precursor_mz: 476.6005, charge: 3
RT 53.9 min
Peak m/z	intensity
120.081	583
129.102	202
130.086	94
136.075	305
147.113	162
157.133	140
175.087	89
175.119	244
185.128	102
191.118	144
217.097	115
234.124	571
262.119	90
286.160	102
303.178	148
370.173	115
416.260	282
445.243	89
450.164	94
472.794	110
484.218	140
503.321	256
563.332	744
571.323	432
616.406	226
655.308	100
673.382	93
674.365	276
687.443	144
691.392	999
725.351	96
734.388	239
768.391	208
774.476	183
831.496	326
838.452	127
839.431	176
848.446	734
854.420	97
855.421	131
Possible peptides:
* NPGSQIGSAIDKLK (confidence 99%)
Chemical formula: C61H106N18O21 | Calculated mass: 1426.7780 Da | Share of listed intensity explained: 21% | Bond coverage: 7 of 13 | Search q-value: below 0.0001 | Precursor neutral mass: 1426.780 Da | Order not shown by the fragments: N1-Q5, D11-L13
Annotated peaks: 147.113: y1+; 503.321: y4+; 616.406: y5+; 687.443: y6+; 774.476: y7+; 831.496: y8+; 472.794: y9++; 484.218: b5+; 129.102: y1-H2O+; 130.086: y1-NH3+; 370.173: internal-PGSQ

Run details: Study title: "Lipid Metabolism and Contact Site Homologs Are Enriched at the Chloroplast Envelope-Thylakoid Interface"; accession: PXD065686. The sample under study is from Lathyrus oleraceus. Protease: trypsin. Data were collected on Orbitrap Eclipse.